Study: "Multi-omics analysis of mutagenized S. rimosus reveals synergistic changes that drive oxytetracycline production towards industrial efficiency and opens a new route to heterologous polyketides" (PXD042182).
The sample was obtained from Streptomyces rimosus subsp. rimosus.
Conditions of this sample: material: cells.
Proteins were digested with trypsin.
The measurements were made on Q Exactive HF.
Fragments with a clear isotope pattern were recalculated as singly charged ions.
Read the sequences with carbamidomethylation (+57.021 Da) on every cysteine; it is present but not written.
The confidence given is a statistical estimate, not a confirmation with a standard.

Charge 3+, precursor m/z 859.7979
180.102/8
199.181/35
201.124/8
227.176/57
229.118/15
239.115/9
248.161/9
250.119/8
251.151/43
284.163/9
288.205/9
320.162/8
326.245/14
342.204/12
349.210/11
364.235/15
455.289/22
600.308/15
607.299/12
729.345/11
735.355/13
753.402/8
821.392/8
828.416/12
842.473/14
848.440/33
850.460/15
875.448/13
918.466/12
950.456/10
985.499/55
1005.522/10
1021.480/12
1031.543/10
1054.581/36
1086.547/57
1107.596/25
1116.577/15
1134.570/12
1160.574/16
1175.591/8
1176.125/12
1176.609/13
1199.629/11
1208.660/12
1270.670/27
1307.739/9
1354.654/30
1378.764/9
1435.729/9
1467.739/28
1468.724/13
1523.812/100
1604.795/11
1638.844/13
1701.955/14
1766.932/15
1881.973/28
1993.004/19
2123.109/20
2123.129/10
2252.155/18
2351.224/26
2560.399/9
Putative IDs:
* LLVELQDKDPGVALTHLQEETTK: 0.99
Monoisotopic mass: 2576.3697 Da; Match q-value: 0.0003; Taxon: Streptomyces rimosus; Order taken from the database: P10-G11, T22-K23
Peaks accounted for:
180.102/8 <none>
199.181/35 <a2>
201.124/8 <int(VE-CO)>
227.176/57 <b2>
229.118/15 <int(VE)>
239.115/9 <int(TH)>
248.161/9 <y2>
250.119/8 <none>
251.151/43 <int(HL)>
284.163/9 <none>
288.205/9 <none>
320.162/8 <none>
326.245/14 <b3>
342.204/12 <int(LVE)>
349.210/11 <y3>
364.235/15 <none>
455.289/22 <b4>
600.308/15 <none>
607.299/12 <y5>
729.345/11 <none>
735.355/13 <y6>
753.402/8 <y14-H2O^2>
821.392/8 <none>
828.416/12 <none>
842.473/14 <none>
848.440/33 <y7>
850.460/15 <none>
875.448/13 <none>
918.466/12 <none>
950.456/10 <none>
985.499/55 <y8>
1005.522/10 <y18^2>
1021.480/12 <none>
1031.543/10 <none>
1054.581/36 <b9>
1086.547/57 <y9>
1107.596/25 <none>
1116.577/15 <none>
1134.570/12 <none>
1160.574/16 <none>
1175.591/8 <none>
1176.125/12 <y21^2>
1176.609/13 <none>
1199.629/11 <y10>
1208.660/12 <b11>
1270.670/27 <y11>
1307.739/9 <b12>
1354.654/30 <none>
1378.764/9 <b13>
1435.729/9 <none>
1467.739/28 <none>
1468.724/13 <none>
1523.812/100 <y14>
1604.795/11 <none>
1638.844/13 <y15>
1701.955/14 <none>
1766.932/15 <y16>
1881.973/28 <y17>
1993.004/19 <y18-NH3>
2123.109/20 <y19>
2123.129/10 <none>
2252.155/18 <y20>
2351.224/26 <y21>
2560.399/9 <none>